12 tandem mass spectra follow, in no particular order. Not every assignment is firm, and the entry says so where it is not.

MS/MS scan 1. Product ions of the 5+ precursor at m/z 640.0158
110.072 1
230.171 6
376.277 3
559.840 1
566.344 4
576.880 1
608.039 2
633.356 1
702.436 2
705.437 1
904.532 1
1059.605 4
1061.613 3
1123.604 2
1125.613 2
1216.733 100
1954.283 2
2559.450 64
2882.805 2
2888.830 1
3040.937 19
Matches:
#1 (tmt)-K(tmt)K(tmt)PQK(tmt)VAGGAAPSK(tmt)PASAK(tmt): 0.60
#2 another sequence or form: 0.40
Fragment annotation:
y1 +K(tmt) 376.277
y5 702.436
b4-NH3 2+ 576.880
intact tag 230.171

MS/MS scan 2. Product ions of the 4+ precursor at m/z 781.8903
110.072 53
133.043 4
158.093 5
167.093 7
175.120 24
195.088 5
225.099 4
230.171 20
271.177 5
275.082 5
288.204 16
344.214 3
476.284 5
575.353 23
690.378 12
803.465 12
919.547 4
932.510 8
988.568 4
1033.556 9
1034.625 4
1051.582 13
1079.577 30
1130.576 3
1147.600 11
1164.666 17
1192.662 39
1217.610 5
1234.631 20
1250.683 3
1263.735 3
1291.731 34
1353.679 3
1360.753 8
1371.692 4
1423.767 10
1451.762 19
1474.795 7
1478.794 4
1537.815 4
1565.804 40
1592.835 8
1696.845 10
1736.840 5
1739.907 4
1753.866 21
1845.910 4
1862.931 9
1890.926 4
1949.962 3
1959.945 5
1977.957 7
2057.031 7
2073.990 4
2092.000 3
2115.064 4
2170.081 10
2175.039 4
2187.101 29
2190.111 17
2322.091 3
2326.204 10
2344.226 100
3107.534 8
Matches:
#1 (tmt)-MK(tmt)NSC(cam)IVC(cam)NMGHSNTEIDVTSLR: 0.99
Fragment annotation:
y1 +R 175.120
y2 +L 288.204
y4 +TS 476.284
y5 +V 575.353
y6 +D 690.378
y7 +I 803.465
y8 +E 932.510
y9 +T 1033.556
y10 +N 1147.600
y11 +S 1234.631
y12 +H 1371.692
b4 919.547
b5 +C(cam) 1079.577
b6 +I 1192.662
b7 +V 1291.731
b8 +C(cam) 1451.762
b9 +N 1565.804
b10 +M 1696.845
b11 +G 1753.866
b12 +H 1890.926
b13 +S 1977.957
b14 +N 2092.000
b16 +TE 2322.091
y1-NH3 158.093
y2-NH3 271.177
y10-NH3 1130.576
y11-NH3 1217.610
y12-H2O 1353.679
b11-NH3 1736.840
b13-H2O 1959.945
b14-H2O 2073.990
b15-H2O 2175.039
a5 1051.582
a6 1164.666
a7 1263.735
a8 1423.767
a9 1537.815
a12 1862.931
a13 1949.962
internal GH-CO 167.093
internal GH 195.088
internal HS 225.099
internal C(cam)N 275.082
imm H 110.072
imm C(cam) 133.043
intact tag 230.171

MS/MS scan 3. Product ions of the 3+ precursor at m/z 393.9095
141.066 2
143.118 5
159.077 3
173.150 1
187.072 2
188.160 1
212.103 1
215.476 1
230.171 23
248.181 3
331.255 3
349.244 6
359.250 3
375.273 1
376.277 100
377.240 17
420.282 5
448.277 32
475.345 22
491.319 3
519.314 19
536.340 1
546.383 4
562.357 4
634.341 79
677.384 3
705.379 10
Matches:
#1 (tmt)-FAADAVK(tmt): 0.99
Fragment annotation:
y1 +K(tmt) 376.277
y2 +V 475.345
y3 +A 546.383
b1 +(tmt)-F 377.240
b2 +A 448.277
b3 +A 519.314
b4 +D 634.341
b5 +A 705.379
y1-NH3 359.250
a1 349.244
a2 420.282
a3 491.319
a5 677.384
internal AD-CO 159.077
internal AD 187.072
intact tag 230.171

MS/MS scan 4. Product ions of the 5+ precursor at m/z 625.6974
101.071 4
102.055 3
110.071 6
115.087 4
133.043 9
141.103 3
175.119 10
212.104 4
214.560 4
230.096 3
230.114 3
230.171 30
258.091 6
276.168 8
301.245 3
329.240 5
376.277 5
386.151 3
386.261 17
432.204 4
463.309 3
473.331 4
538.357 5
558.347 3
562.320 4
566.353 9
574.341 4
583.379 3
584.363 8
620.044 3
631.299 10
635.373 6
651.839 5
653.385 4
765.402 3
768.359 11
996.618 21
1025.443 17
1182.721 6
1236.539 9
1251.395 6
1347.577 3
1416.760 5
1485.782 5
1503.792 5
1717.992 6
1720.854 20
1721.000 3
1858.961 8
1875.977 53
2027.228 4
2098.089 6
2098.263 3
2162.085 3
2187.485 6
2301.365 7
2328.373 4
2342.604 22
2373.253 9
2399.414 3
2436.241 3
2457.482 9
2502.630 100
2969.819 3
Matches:
#1 (tmt)-VGPTC(cam)ADEK(tmt)SPC(cam)QPNPC(cam)HGAAPC(cam)R: 0.90
Fragment annotation:
y1 +R 175.119
y3 +PC(cam) 432.204
y6 +GAA 631.299
y7 +H 768.359
y9 +PC(cam) 1025.443
y11 +PN 1236.539
b1 +(tmt)-V 329.240
b2 +G 386.261
b4 +PT 584.363
b9 1416.760
b10 +S 1503.792
y12-NH3 1347.577
b4-H2O 566.353
b10-H2O 1485.782
a1 301.245
internal PC(cam)Q 386.151
internal EK(tmt)S 574.341
imm Q 101.071
imm E 102.055
imm H 110.071
imm C(cam) 133.043
intact tag 230.171

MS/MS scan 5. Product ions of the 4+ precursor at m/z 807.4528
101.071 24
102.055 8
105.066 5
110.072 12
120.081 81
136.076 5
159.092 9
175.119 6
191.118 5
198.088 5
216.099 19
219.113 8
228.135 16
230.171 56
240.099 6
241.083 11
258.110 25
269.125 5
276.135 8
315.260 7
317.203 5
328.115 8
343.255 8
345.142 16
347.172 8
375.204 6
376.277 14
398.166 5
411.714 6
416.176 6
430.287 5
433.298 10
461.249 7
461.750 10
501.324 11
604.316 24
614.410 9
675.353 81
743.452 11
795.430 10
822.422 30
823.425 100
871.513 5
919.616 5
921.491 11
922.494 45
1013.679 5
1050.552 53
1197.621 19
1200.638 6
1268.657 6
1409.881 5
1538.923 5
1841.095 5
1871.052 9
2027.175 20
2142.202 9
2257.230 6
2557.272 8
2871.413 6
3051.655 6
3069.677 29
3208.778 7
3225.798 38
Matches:
#1 (tmt)-ISALEQVDDWSNK(tmt)FSEWK(tmt)K(tmt): 0.99
Fragment annotation:
y1 +K(tmt) 376.277
y3 +WK(tmt) 919.616
y9 1841.095
y10 +W 2027.175
y11 +D 2142.202
y12 +D 2257.230
b1 +(tmt)-I 343.255
b2 +S 430.287
b3 +A 501.324
b4 +L 614.410
b5 +E 743.452
b6 +Q 871.513
b9 +VDD 1200.638
a1 315.260
imm Q 101.071
imm E 102.055
imm F 120.081
imm W 159.092
intact tag 230.171

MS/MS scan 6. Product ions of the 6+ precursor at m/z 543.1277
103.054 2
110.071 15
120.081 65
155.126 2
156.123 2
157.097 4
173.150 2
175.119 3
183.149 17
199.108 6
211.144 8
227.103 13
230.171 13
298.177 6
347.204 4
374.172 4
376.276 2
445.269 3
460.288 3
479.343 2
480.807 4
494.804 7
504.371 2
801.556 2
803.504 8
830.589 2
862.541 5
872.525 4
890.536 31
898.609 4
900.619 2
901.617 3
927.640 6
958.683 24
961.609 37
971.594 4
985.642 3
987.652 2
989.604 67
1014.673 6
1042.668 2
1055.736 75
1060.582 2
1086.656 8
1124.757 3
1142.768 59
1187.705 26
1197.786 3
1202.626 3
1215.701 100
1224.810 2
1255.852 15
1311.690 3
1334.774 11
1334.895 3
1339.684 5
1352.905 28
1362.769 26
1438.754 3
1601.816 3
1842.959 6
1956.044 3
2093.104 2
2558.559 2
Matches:
#1 (tmt)-GC(cam)GPEK(tmt)DHVYLQLHHLPPEQLATR: 0.90
Fragment annotation:
y1 +R 175.119
y3 +AT 347.204
y4 +L 460.288
b7 1202.626
b8 +H 1339.684
b9 +V 1438.754
b10 +Y 1601.816
b12 +LQ 1842.959
b13 +L 1956.044
b14 +H 2093.104
a8 1311.690
imm H 110.071
intact tag 230.171

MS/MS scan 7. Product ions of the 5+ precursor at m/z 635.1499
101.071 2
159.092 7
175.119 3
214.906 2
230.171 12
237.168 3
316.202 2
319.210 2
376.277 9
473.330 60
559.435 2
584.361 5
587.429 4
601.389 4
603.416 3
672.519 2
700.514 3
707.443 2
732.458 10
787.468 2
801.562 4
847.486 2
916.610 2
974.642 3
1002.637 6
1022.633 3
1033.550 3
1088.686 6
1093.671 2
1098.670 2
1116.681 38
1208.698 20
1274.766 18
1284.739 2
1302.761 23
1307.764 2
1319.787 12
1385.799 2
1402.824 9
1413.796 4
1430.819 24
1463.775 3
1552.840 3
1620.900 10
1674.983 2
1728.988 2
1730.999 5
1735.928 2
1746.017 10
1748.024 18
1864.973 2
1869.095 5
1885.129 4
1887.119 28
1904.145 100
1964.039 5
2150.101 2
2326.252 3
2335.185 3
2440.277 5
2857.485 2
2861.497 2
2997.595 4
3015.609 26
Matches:
#1 (tmt)-LRPGALGGAADVEDTK(tmt)EGEDEAK(tmt)R: 0.90
Fragment annotation:
y1 +R 175.119
y3 +AK(tmt) 603.416
y4 +E 732.458
y5 +D 847.486
y7 +GE 1033.550
y10 +TK(tmt)E 1620.900
y11 +D 1735.928
y12 +E 1864.973
y13 +V 1964.039
y15 +AD 2150.101
y18 +GGA 2335.185
b9 1022.633
b10 +A 1093.671
b11 +D 1208.698
b12 +V 1307.764
b20 2440.277
b23 +EAK(tmt) 2997.595
b5-NH3 707.443
intact tag 230.171

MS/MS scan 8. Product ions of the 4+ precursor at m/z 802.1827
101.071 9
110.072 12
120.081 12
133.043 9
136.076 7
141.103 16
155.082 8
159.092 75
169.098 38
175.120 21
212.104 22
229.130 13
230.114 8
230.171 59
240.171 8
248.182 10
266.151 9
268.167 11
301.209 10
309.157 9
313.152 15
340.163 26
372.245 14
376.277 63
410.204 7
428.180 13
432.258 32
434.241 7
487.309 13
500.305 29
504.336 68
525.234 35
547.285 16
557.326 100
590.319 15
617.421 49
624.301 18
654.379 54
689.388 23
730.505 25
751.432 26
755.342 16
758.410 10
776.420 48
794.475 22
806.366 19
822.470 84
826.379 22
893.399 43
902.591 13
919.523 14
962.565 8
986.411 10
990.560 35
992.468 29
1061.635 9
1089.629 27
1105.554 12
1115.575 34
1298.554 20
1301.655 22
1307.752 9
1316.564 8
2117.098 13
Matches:
#1 (tmt)-AAQGPPAPAVPPNTDVMAC(cam)TQTALLQK(tmt): 0.99
Fragment annotation:
y1 +K(tmt) 376.277
y2 +Q 504.336
y3 +L 617.421
y4 +L 730.505
y6 +TA 902.591
y17 2117.098
b1 +(tmt)-A 301.209
b2 +A 372.245
b3 +Q 500.305
b4 +G 557.326
b5 +P 654.379
b6 +P 751.432
b7 +A 822.470
b8 +P 919.523
b9 +A 990.560
b10 +V 1089.629
y2-NH3 487.309
a7 794.475
a9 962.565
a10 1061.635
internal PA-CO 141.103
internal GP 155.082
internal PA 169.098
internal PN 212.104
internal TQ 230.114
internal PPA 266.151
internal PAV 268.167
internal PPN 309.157
internal PNT 313.152
internal PPNT 410.204
internal PNTD 428.180
internal PPAPA 434.241
internal PPNTD 525.234
internal PPNTDV 624.301
imm Q 101.071
imm C(cam) 133.043
intact tag 230.171

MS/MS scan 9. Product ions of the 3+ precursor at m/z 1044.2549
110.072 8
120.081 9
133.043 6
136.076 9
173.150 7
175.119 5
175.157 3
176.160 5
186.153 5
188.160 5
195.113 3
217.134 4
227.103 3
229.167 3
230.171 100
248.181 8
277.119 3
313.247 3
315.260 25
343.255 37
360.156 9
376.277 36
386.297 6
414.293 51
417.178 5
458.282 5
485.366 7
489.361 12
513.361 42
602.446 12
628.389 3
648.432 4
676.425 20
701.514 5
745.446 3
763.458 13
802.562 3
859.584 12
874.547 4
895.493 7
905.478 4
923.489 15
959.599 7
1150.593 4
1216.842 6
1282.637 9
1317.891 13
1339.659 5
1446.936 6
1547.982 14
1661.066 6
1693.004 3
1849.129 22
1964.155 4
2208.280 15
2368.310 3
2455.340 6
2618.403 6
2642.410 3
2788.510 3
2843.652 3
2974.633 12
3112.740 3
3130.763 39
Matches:
#1 (tmt)-IAVYSC(cam)PFDGMITETK(tmt)GTVLIK(tmt): 0.99
Fragment annotation:
y1 +K(tmt) 376.277
y2 +I 489.361
y3 +L 602.446
y4 +V 701.514
y5 +T 802.562
y6 +G 859.584
y7 +K(tmt) 1216.842
y8 +T 1317.891
y9 +E 1446.936
y10 +T 1547.982
y11 +I 1661.066
y13 +GM 1849.129
y14 +D 1964.155
y16 +PF 2208.280
y17 +C(cam) 2368.310
y18 +S 2455.340
y19 +Y 2618.403
y21 +AV 2788.510
b1 +(tmt)-I 343.255
b2 +A 414.293
b3 +V 513.361
b4 +Y 676.425
b5 +S 763.458
b6 +C(cam) 923.489
b9 +PFD 1282.637
b10 +G 1339.659
b20 2642.410
b5-H2O 745.446
b6-H2O 905.478
a1 315.260
a2 386.297
a3 485.366
a4 648.432
a6 895.493
precursor 3130.763
internal PFD 360.156
internal PFDG 417.178
imm F 120.081
imm C(cam) 133.043
imm Y 136.076
intact tag 230.171

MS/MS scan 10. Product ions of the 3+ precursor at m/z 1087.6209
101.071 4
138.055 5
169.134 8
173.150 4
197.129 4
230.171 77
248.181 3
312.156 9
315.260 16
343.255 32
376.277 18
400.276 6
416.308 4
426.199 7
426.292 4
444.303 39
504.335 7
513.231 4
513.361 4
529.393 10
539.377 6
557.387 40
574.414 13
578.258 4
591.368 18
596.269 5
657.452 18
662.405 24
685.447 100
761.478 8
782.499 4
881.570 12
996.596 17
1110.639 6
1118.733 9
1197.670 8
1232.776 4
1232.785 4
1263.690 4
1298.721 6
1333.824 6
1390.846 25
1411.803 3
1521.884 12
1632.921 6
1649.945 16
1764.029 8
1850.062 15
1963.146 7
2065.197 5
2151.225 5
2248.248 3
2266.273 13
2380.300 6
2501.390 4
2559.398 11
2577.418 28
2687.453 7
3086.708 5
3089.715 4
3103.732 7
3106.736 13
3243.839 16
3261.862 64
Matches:
#1 (tmt)-LTLQPVDNSTISLQMGTNK(tmt)VASQK(tmt): 0.99
Fragment annotation:
y1 +K(tmt) 376.277
y2 +Q 504.335
y3 +S 591.368
y4 +A 662.405
y5 +V 761.478
y6 +K(tmt) 1118.733
y7 +N 1232.776
y8 +T 1333.824
y9 +G 1390.846
y10 +M 1521.884
y11 +Q 1649.945
y13 +SL 1850.062
y14 +I 1963.146
y16 +ST 2151.225
y18 +DN 2380.300
b1 +(tmt)-L 343.255
b2 +T 444.303
b3 +L 557.387
b4 +Q 685.447
b5 +P 782.499
b6 +V 881.570
b7 +D 996.596
b8 +N 1110.639
b9 +S 1197.670
b10 +T 1298.721
b11 +I 1411.803
y11-NH3 1632.921
y17-NH3 2248.248
y20-NH3 2559.398
y21-NH3 2687.453
b2-H2O 426.292
b3-H2O 539.377
a1 315.260
a2 416.308
a3 529.393
a4 657.452
internal PV-CO 169.134
internal PV 197.129
internal PVD 312.156
internal PVDN 426.199
internal PVDNS 513.231
imm Q 101.071
intact tag 230.171

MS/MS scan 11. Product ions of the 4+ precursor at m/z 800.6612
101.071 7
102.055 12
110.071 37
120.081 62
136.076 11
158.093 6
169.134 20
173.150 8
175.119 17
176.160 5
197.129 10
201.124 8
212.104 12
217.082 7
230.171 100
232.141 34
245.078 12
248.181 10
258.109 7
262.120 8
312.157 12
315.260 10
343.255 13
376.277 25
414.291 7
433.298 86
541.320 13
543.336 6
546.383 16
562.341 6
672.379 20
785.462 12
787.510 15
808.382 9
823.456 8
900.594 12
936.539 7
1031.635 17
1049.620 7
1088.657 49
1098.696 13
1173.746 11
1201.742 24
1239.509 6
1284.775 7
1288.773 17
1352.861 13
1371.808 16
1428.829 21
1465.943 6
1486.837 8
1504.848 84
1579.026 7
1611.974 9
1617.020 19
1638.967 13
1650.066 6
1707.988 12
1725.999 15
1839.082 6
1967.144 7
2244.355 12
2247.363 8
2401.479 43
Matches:
#1 (tmt)-K(tmt)AELMGISTDIFPVDNSDTSSSVDGR: 0.90
Fragment annotation:
y1 +R 175.119
y2 +G 232.141
y8 808.382
y12 1239.509
b3 +(tmt)-K(tmt)AE 787.510
b4 +L 900.594
b5 +M 1031.635
b6 +G 1088.657
b7 +I 1201.742
b8 +S 1288.773
b10 +TD 1504.848
y1-NH3 158.093
b9-H2O 1371.808
b10-H2O 1486.837
a7 1173.746
internal PVD 312.157
imm E 102.055
imm F 120.081
intact tag 230.171

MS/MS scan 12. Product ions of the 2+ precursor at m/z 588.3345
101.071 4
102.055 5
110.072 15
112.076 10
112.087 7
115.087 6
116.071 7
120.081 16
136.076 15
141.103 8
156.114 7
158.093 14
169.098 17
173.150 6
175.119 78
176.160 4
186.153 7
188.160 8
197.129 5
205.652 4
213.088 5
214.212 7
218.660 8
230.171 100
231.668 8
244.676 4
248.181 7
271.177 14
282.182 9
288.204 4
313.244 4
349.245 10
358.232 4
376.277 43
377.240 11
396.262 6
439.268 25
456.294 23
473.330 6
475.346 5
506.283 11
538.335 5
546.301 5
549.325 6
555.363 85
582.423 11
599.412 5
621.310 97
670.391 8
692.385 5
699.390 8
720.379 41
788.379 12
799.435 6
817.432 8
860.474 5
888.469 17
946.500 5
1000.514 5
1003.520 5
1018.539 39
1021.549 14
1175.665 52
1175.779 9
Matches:
#1 (tmt)-FEDVPALR: 0.99
Fragment annotation:
y1 +R 175.119
y2 +L 288.204
y4 +PA 456.294
y5 +V 555.363
y6 +D 670.391
y7 +E 799.435
b1 +(tmt)-F 377.240
b2 +E 506.283
b3 +D 621.310
b4 +V 720.379
b5 +P 817.432
b6 +A 888.469
y1-NH3 158.093
y2-NH3 271.177
y4-NH3 439.268
y5-NH3 538.335
a1 349.245
a4 692.385
a6 860.474
precursor 1175.665
internal PA-CO 141.103
internal PA 169.098
internal VP 197.129
internal PAL 282.182
imm E 102.055
imm R-NH3 112.087
imm F 120.081
intact tag 230.171

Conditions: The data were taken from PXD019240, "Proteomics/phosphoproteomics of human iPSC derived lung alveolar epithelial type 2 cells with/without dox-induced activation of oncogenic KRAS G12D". The sample was prepared from Homo sapiens. Tryptic digestion, TMT 10-plex labelling of eight samples, pooling, basic reversed-phase HPLC into 12 fractions; each fraction analysed directly for proteome and after phosphopeptide enrichment; HCD on Q Exactive HF-X; MaxQuant/Andromeda peak lists. The peptides come from proteins digested with trypsin. Source instrument: Q Exactive HF-X. Fragment peaks have been charge-reduced to 1+ wherever their charge could be determined.